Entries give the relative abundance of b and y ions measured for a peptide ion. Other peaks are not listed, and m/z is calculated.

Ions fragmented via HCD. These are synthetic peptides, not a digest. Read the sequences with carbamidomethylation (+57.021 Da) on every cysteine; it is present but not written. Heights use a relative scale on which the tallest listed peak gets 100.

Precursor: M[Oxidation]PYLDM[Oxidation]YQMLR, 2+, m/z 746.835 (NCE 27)
    175.119/63 y(1)
    245.095/42 b(2)
    288.203/35 y(2)
    408.159/38 b(3)
    521.243/29 b(4)
    547.302/24 y(4)
    624.791/25 y(9)²⁺
    636.270/21 b(5)
    673.318/41 y(10)²⁺
    710.365/45 y(5)
    857.401/22 y(6)
    972.428/100 y(7)
    1085.512/58 y(8)
    1248.575/46 y(9)
    1345.628/17 y(10)

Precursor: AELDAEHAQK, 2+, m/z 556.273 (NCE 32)
    147.113/18 y(1)
    201.087/100 b(2)
    275.171/23 y(2)
    456.233/42 y(8)²⁺
    683.347/23 y(6)
    798.374/65 y(7)
    911.458/77 y(8)
    965.432/19 b(9)

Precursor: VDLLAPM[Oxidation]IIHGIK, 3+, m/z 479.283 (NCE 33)
    147.113/10 y(1)
    215.103/28 b(2)
    260.197/2 y(2)
    317.218/9 y(3)
    328.187/10 b(3)
    414.244/5 y(7)²⁺
    441.271/1 b(4)
    454.277/18 y(4)
    462.770/100 y(8)²⁺
    498.289/27 y(9)²⁺
    512.308/1 b(5)
    554.831/4 y(10)²⁺
    567.361/10 y(5)
    611.373/1 y(11)²⁺
    668.886/1 y(12)²⁺
    680.445/14 y(6)
    827.481/10 y(7)
    924.534/36 y(8)
    995.571/11 y(9)
    1108.655/2 y(10)

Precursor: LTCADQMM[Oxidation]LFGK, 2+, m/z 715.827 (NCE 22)
    147.113/9 y(1)
    204.134/30 y(2)
    215.139/19 b(2)
    351.203/16 y(3)
    375.170/4 b(3)
    446.207/7 b(4)
    464.287/8 y(4)
    561.234/9 b(5)
    608.762/100 y(10)²⁺
    611.322/9 y(5)
    659.285/27 y(11)²⁺
    742.363/10 y(6)
    870.421/6 y(7)
    985.448/24 y(8)
    1056.485/26 y(9)
    1080.452/5 b(9)
    1216.516/31 y(10)
    1227.521/9 b(10)

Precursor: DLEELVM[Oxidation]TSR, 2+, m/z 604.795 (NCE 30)
    175.119/8 y(1)
    229.118/79 b(2)
    262.151/12 y(2)
    305.155/5 y(5)²⁺
    358.161/39 b(3)
    361.697/5 y(6)²⁺
    363.199/27 y(3)
    426.218/3 y(7)²⁺
    487.203/36 b(4)
    490.740/2 y(8)²⁺
    510.234/73 y(4)
    600.288/14 b(5)
    609.302/100 y(5)
    699.356/2 b(6)
    722.387/70 y(6)
    851.429/86 y(7)
    980.472/72 y(8)

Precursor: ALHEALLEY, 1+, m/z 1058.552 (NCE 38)
    182.081/1 y(1)
    185.128/4 b(2)
    322.187/100 b(3)
    451.230/99 b(4)
    522.267/73 b(5)
    635.351/18 b(6)
    748.435/2 b(7)

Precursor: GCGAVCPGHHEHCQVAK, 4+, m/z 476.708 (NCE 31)
    147.113/8 y(1)
    218.059/18 b(2)
    218.150/9 y(2)
    388.155/6 b(11)³⁺
    433.872/4 y(11)³⁺
    487.215/15 y(12)³⁺
    504.738/6 y(8)²⁺
    520.238/5 y(13)³⁺
    562.924/8 y(15)³⁺
    573.267/10 y(9)²⁺
    601.778/8 y(10)²⁺
    605.308/4 y(5)
    650.304/100 y(11)²⁺
    730.320/36 y(12)²⁺
    742.366/5 y(6)
    779.854/13 y(13)²⁺
    1008.468/5 y(8)

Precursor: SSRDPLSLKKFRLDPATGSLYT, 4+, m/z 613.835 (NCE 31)
    120.066/100 y(1)
    283.129/53 y(2)
    372.188/6 b(7)²⁺
    446.199/44 b(4)
    548.646/32 b(14)³⁺
    604.676/9 b(16)³⁺
    630.359/7 b(11)²⁺
    638.358/14 b(17)³⁺
    657.365/29 b(18)³⁺
    686.376/74 b(19)³⁺
    724.071/15 b(20)³⁺
    743.368/14 b(7)
    822.465/75 b(14)²⁺
    856.452/20 b(8)
    906.510/15 b(16)²⁺
    984.547/10 b(9)
    985.545/15 b(18)²⁺
    1029.061/24 b(19)²⁺

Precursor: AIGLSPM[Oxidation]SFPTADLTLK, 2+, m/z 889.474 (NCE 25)
    147.113/2 y(1)
    185.128/5 b(2)
    242.150/18 b(3)
    260.197/3 y(2)
    355.234/10 b(4)
    361.245/5 y(3)
    442.266/24 b(5)
    474.329/4 y(4)
    539.319/1 b(6)
    589.356/3 y(5)
    620.318/1 y(11)²⁺
    660.393/1 y(6)
    668.844/100 y(12)²⁺
    686.354/3 b(7)
    712.361/34 y(13)²⁺
    761.440/1 y(7)
    768.903/2 y(14)²⁺
    773.386/2 b(8)
    797.413/10 y(15)²⁺
    853.955/2 y(16)²⁺
    858.493/31 y(8)
    920.455/6 b(9)
    1005.562/5 y(9)
    1017.507/1 b(10)
    1092.594/6 y(10)
    1118.555/1 b(11)
    1189.592/1 b(12)
    1239.629/2 y(11)
    1304.619/1 b(13)
    1336.682/40 y(12)
    1417.703/1 b(14)
    1423.714/14 y(13)
    1518.751/1 b(15)
    1536.798/1 y(14)
    1593.819/1 y(15)
    1631.835/1 b(16)

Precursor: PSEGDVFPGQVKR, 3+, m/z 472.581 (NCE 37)
    175.119/26 y(1)
    185.092/9 b(2)
    265.674/1 y(4)²⁺
    294.185/3 y(5)²⁺
    303.214/5 y(2)
    314.135/5 b(3)
    342.711/29 y(6)²⁺
    371.156/5 b(4)
    402.282/8 y(3)
    416.245/13 y(7)²⁺
    486.183/43 b(5)
    530.341/9 y(4)
    587.362/39 y(5)
    684.415/100 y(6)
    732.320/1 b(7)
    831.484/12 y(7)
    930.552/3 y(8)
    1045.579/1 y(9)
    1102.600/3 y(10)

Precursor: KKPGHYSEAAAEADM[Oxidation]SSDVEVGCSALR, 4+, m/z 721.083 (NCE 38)
    129.102/40 b(2)²⁺
    175.119/63 y(1)
    257.197/8 b(2)
    332.166/10 y(6)²⁺
    359.240/11 y(3)
    446.272/18 y(4)
    464.238/6 b(8)²⁺
    499.756/11 b(9)²⁺
    535.275/19 b(10)²⁺
    570.793/13 b(11)²⁺
    606.303/30 y(5)
    635.315/16 b(12)²⁺
    663.324/100 y(6)
    670.833/16 b(13)²⁺
    728.347/33 b(14)²⁺
    762.393/64 y(7)
    801.865/7 b(15)²⁺
    891.435/51 y(8)
    927.468/6 b(8)
    946.410/21 b(18)²⁺
    990.504/9 y(9)
    1069.542/9 b(10)
    1105.531/15 y(10)

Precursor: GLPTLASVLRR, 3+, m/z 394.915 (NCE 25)
    171.113/9 b(2)
    175.119/3 y(1)
    222.656/1 y(3)²⁺
    268.166/1 b(3)
    315.706/1 y(5)²⁺
    331.220/1 y(2)
    351.224/4 y(6)²⁺
    407.767/17 y(7)²⁺
    444.304/1 y(3)
    458.290/32 y(8)²⁺
    506.817/100 y(9)²⁺
    543.373/1 y(4)
    630.405/1 y(5)
    701.442/1 y(6)
    814.526/1 y(7)
    915.573/1 y(8)
    1012.626/1 y(9)

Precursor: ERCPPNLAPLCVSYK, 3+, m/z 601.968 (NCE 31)
    147.113/4 y(1)
    272.121/2 b(4)²⁺
    286.151/1 b(2)
    310.176/1 y(2)
    320.647/1 b(5)²⁺
    377.669/14 b(6)²⁺
    397.208/6 y(3)
    433.726/46 y(7)²⁺
    434.211/33 b(7)²⁺
    446.182/7 b(3)
    469.244/4 y(8)²⁺
    469.729/12 b(8)²⁺
    496.277/5 y(4)
    656.307/15 y(5)
    754.330/42 b(6)
    769.391/9 y(6)
    866.444/100 y(7)
    937.481/11 y(8)
    938.451/21 b(8)
    1050.565/3 y(9)